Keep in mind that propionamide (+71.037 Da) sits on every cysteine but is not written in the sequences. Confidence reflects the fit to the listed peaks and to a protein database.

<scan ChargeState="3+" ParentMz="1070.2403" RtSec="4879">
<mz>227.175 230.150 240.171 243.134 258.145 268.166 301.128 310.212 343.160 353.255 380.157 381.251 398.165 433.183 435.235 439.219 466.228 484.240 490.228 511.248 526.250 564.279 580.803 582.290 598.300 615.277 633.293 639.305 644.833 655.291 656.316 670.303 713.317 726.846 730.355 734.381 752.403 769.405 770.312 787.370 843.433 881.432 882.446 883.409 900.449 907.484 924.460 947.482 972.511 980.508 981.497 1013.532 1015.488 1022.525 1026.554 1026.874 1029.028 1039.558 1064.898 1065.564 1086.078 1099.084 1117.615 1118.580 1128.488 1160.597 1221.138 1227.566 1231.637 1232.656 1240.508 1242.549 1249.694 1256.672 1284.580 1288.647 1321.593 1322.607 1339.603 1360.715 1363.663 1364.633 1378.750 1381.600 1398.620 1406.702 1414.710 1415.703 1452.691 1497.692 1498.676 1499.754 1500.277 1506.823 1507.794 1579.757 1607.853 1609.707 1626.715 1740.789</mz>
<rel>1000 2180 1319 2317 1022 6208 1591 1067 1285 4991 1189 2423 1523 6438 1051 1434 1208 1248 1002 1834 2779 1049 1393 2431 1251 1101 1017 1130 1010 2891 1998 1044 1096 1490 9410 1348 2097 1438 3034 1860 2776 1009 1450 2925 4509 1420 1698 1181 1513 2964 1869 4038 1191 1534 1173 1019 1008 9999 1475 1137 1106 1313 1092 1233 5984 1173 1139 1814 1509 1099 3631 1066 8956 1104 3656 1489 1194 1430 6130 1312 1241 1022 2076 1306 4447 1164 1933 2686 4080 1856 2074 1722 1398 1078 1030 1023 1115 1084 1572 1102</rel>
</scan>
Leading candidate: LPGISETAMIFAGVDVTKEPIPVLPTVHYN
Match probability: 0.99
PTMs: none
Elemental formula: C148H234N34O43S
Calculated monoisotopic mass: 3207.6890 Da
Precursor error: +3.1 ppm
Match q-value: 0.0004
From protein: Succinate dehydrogenase [ubiquinone] flavoprotein subunit, mitochondrial (SDHA, P31039)
Residues: 381-410
Species: Bos taurus
Order not fixed by the main ion series: L1-P2, S5-A8, V14-V16, P22-V23, T26-V27, H28-N30
Identified fragments: 1039.558 is y9 | 730.355 is y6 | 1249.694 is y11 | 433.183 is y3 | 268.166 is b3 | 353.255 is a4 | 900.449 is b9 | 1013.532 is b10 | 980.508 is b19^2+ | 843.433 is y7 | 381.251 is b4 | 1378.750 is y12 | 1414.710 is y26^2+ | 1499.754 is y28^2+ | 1022.525 is y9-NH3 | 1231.637 is b12 | 1288.647 is b13 | 882.446 is b9-H2O | 769.405 is b8 | 907.484 is b18-NH3^2+ | 240.171 is a3 | 1360.715 is y12-H2O | 343.160 is internal AGVD | 598.300 is internal PTVHY | 484.240 is internal PGISE | 1160.597 is b11 | 1607.853 is y14 | 615.277 is y5-H2O | 1232.656 is y11-NH3 | 713.317 is y6-NH3 | 1506.823 is y13 | 310.212 is internal IPV | 435.235 is internal PTVH | 258.145 is internal GIS | 633.293 is y5 | 1029.028 is b20^2+

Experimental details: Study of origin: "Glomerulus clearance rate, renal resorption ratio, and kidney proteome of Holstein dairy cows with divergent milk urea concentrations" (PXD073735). The sample originates from Bos taurus. Experimental condition: strain: German Holstein; material: kidney cortex and medulla; medium: total mixed ration, 15% crude protein. The peptides come from proteins digested with trypsin. Analysis was carried out on Q Exactive HF.